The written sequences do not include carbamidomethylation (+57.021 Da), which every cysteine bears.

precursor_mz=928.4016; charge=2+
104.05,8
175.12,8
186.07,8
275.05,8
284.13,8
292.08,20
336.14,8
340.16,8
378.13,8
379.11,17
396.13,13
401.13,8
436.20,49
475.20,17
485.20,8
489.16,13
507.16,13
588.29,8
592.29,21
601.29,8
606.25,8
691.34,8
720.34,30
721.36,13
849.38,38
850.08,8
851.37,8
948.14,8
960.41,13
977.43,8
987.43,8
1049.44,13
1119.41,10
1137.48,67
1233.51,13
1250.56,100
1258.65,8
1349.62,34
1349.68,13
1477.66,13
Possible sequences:
1. MCSQVLCQEQGVCTR, firm, 99%
Mods: only the fixed ones
Elemental formula: C71H122N24O26S4
Calculated monoisotopic mass: 1854.7845 Da
Precursor error: +2.2 ppm
Intensity explained: 70%
Cleavages seen: 11 of 14
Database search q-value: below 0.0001
Source protein: Hyaluronidase (SPAM1, A0A8D0XRK2)
Location: 375-389
Measured neutral mass: 1854.789 Da
What each peak is:
175.12,y1
436.20,y3
592.29,y5
720.34,y6
849.38,y7
977.43,y8
1137.48,y9
1250.56,y10
1349.62,y11
1477.66,y12
292.08,b2
379.11,b3
507.16,b4
606.25,b5
960.41,y8-17
1233.51,y10-17
489.16,b4-18
1119.41,b9-17
104.05,M immonium

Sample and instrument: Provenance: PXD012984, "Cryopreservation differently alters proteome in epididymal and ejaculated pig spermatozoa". The specimen is from Sus scrofa domesticus. Recorded for this sample: material: spermatozoa. Protease for the digest: trypsin. The peptides were measured on TripleTOF 5600.